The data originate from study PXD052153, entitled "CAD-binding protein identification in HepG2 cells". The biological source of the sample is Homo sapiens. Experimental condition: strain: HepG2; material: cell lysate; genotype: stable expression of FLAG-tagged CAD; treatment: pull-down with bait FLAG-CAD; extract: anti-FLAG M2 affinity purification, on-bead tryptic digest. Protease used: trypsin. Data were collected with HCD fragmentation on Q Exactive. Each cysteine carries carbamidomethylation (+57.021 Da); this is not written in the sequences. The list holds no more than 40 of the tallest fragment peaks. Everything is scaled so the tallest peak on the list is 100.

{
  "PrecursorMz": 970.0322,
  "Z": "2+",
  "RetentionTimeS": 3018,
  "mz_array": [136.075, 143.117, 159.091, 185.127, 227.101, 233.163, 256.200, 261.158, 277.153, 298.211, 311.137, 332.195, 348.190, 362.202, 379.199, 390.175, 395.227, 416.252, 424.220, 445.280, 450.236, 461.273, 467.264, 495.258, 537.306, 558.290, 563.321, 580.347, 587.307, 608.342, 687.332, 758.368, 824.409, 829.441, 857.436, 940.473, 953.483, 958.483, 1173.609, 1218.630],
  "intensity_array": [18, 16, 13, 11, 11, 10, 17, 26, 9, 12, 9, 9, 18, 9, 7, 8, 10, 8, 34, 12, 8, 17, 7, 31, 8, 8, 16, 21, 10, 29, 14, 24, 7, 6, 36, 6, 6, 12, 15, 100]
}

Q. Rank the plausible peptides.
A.
#1 LFYLALPPTVYEAVTKN (99%)

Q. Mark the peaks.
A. y11 (1218.630); b3 (424.220); FYLA internal (495.258); b5 (608.342); b2 (261.158); a5 (580.347); YLA internal (348.190); imm Y (136.075); y4 (461.273); PPTVYE internal (687.332); LAL internal (298.211); PPTV internal (395.227); a2 (233.163); y3 (362.202); b4 (537.306); PPTVY internal (558.290); y7 (824.409)

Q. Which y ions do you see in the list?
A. y3, y4, y7 and y11.

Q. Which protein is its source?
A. Glucose-6-phosphate 1-dehydrogenase (G6PD, P11413), residues 137 to 153.

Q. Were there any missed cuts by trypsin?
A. The chain stayed uncut after K16, which makes 1.

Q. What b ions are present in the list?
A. b2, b3, b4 and b5.